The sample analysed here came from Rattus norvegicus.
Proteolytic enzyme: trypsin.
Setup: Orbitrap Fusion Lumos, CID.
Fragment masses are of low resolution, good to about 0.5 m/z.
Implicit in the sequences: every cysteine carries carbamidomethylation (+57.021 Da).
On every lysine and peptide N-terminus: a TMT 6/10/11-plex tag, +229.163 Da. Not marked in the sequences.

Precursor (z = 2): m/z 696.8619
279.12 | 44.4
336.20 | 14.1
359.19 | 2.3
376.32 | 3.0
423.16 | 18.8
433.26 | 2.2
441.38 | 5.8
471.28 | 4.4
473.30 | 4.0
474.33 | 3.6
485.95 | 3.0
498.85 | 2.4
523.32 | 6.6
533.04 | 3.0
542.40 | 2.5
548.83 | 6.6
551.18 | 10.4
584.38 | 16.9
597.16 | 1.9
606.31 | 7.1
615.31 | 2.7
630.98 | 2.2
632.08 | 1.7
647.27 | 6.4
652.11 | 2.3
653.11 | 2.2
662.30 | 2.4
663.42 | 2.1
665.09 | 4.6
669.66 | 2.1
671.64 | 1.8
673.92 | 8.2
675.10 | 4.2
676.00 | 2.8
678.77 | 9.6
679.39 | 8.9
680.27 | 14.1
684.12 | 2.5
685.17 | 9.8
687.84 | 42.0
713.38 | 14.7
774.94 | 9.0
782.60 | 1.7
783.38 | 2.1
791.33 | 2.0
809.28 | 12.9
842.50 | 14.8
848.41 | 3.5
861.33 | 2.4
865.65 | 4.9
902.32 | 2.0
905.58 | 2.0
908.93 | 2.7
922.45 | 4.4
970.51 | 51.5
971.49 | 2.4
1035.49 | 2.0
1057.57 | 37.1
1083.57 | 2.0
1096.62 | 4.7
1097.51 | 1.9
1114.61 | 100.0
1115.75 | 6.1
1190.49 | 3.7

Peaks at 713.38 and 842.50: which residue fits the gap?
That is a gap of 129.12, so it matches glutamate (E) (residue mass 129.04).

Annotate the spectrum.
279.12 = y(2) +PY; 336.20 = y(3) +G; 423.16 = y(4) +S; 551.18 = y(5) +Q; 680.27 = y(6) +E; 809.28 = y(7) +E; 922.45 = y(8) +I; 1035.49 = y(9) +I; 471.28 = b(2) +QI; 584.38 = b(3) +I; 713.38 = b(4) +E; 842.50 = b(5) +E; 970.51 = b(6) +Q; 1057.57 = b(7) +S; 1114.61 = b(8) +G; 662.30 = y(6)-18; 791.33 = y(7)-18; 1096.62 = b(8)-18; 687.84 = precursor-18^2+; 971.49 = b(6) M+1; 1115.75 = b(8) M+1

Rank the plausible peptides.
{"QIIEEQSGPY": "99%"}

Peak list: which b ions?
b2, b3, b4, b5, b6, b7 and b8.